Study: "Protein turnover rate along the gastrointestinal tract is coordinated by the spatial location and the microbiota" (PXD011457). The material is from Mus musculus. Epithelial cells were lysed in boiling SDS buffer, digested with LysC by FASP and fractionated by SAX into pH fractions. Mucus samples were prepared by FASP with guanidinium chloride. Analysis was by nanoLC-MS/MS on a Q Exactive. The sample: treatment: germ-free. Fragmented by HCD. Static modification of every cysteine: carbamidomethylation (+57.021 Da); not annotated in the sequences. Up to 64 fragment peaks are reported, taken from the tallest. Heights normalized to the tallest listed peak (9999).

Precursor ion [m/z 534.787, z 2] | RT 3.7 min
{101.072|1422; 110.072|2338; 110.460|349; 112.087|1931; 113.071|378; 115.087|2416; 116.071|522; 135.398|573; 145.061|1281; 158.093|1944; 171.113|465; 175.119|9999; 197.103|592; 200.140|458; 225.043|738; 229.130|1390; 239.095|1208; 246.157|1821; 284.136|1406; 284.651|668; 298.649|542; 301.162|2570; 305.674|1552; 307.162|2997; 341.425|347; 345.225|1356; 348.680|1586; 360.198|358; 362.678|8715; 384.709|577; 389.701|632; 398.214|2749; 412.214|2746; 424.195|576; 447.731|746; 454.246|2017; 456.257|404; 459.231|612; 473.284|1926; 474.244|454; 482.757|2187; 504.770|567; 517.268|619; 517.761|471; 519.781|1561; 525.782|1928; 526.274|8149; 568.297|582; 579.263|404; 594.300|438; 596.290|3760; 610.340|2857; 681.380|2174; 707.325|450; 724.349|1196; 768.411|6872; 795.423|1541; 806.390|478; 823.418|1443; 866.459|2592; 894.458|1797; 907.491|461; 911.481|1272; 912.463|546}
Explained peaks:
175.119  y1 +R
246.157  y2 +A
345.225  y3 +V
473.284  y4 +Q
610.340  y5 +H
305.674  y5 2+
681.380  y6 +A
768.411  y7 +S
384.709  y7 2+
145.061  b2 +SG
301.162  b3 +R
459.231  b5 +SA
596.290  b6 +H
298.649  b6 2+
724.349  b7 +Q
362.678  b7 2+
823.418  b8 +V
412.214  b8 2+
894.458  b9 +A
447.731  b9 2+
158.093  y1-NH3
229.130  y2-NH3
456.257  y4-NH3
907.491  y8-NH3
454.246  y8-NH3 2+
482.757  y9-NH3 2+
284.136  b3-NH3
579.263  b6-NH3
707.325  b7-NH3
806.390  b8-NH3
568.297  a6
795.423  a8
866.459  a9
525.782  precursor-H2O 2+
526.274  precursor-NH3 2+
171.113  int(VA)
424.195  int(SAHQ)
101.072  immonium Q
110.072  immonium H
112.087  immonium R-NH3
Match: SGRSAHQVAR
Estimated probability: 99%
Modifications: none | Monoisotopic mass: 1067.5584 Da | Explained intensity: 79% | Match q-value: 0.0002 | Protein match: Pyruvate kinase PKM (Pkm, P52480) | Location: 434-443 | Organism: Mus musculus | Measured neutral mass: 1067.559 Da | Order taken from the database: S1-G2